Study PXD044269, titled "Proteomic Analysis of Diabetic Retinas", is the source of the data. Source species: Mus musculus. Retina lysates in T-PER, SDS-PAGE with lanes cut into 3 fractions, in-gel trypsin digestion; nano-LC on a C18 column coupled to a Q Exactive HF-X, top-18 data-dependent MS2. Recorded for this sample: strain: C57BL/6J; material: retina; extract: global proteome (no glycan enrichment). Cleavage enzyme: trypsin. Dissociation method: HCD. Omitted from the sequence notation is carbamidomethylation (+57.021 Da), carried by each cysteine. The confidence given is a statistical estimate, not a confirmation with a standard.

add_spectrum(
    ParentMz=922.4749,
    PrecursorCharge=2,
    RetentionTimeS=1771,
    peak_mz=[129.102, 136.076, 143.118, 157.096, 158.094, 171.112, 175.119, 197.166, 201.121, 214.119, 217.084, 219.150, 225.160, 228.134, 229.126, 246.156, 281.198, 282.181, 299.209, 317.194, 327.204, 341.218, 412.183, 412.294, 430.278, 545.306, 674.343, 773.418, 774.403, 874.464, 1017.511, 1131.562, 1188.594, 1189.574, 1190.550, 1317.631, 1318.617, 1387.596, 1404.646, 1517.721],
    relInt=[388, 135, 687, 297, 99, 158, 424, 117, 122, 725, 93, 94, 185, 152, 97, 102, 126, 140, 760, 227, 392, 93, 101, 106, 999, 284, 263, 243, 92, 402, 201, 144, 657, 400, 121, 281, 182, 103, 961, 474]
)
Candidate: GVGIISEGNE[Methyl]TVEDIAAR, strong, 90%
Modified residues: methylation on E10; Calculated mass: 1842.9323 Da; Mass error: +1.6 ppm; Explained intensity: 80%; Precursor neutral mass: 1842.935 Da
Fragment ions:
430.28: y4
1404.65: y13
299.21: a4
214.12: b3
143.12: int. GI-28
1188.59: y11
1517.72: y14
175.12: y1
874.46: y8
327.20: b4
129.10: a2
157.10: b2
545.31: y5
1317.63: y12
674.34: y6
773.42: y7
317.19: y3
1017.51: y9
171.11: int. GI
1131.56: y10
246.16: y2
158.09: y1-17
229.13: y2-17
217.08: int. SE